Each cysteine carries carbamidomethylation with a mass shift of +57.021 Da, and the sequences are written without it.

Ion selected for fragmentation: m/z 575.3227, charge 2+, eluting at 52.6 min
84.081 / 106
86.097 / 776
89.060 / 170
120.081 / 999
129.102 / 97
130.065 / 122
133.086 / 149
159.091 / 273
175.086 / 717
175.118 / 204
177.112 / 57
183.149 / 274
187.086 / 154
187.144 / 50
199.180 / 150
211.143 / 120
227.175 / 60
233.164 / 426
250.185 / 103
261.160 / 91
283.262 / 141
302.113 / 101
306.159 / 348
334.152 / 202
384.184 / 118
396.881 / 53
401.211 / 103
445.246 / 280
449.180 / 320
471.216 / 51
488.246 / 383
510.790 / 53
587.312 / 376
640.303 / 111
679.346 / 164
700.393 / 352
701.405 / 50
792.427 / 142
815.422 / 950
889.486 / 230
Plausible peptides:
- FIPLEWNPK(+6.02) | tentative
Measured neutral mass: 1148.631 Da
What each peak is:
84.081 / 106 [unassigned]
86.097 / 776 [imm L/I]
89.060 / 170 [unassigned]
120.081 / 999 [imm F]
129.102 / 97 [unassigned]
130.065 / 122 [unassigned]
133.086 / 149 [unassigned]
159.091 / 273 [imm W]
175.086 / 717 [unassigned]
175.118 / 204 [unassigned]
177.112 / 57 [unassigned]
183.149 / 274 [unassigned]
187.086 / 154 [unassigned]
187.144 / 50 [unassigned]
199.180 / 150 [unassigned]
211.143 / 120 [unassigned]
227.175 / 60 [unassigned]
233.164 / 426 [a2]
250.185 / 103 [y2]
261.160 / 91 [b2]
283.262 / 141 [unassigned]
302.113 / 101 [unassigned]
306.159 / 348 [unassigned]
334.152 / 202 [unassigned]
384.184 / 118 [unassigned]
396.881 / 53 [unassigned]
401.211 / 103 [unassigned]
445.246 / 280 [y7^2]
449.180 / 320 [unassigned]
471.216 / 51 [unassigned]
488.246 / 383 [unassigned]
510.790 / 53 [unassigned]
587.312 / 376 [unassigned]
640.303 / 111 [internal PLEWN]
679.346 / 164 [y5]
700.393 / 352 [unassigned]
701.405 / 50 [unassigned]
792.427 / 142 [y6]
815.422 / 950 [unassigned]
889.486 / 230 [y7]

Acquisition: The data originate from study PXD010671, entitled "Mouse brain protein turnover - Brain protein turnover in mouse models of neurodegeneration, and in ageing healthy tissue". Species: Mus musculus. Recorded for this sample: medium: heavy lysine (13C6-lysine) diet. The digestion used trypsin. Precursors were fragmented using HCD; instrument: Q Exactive.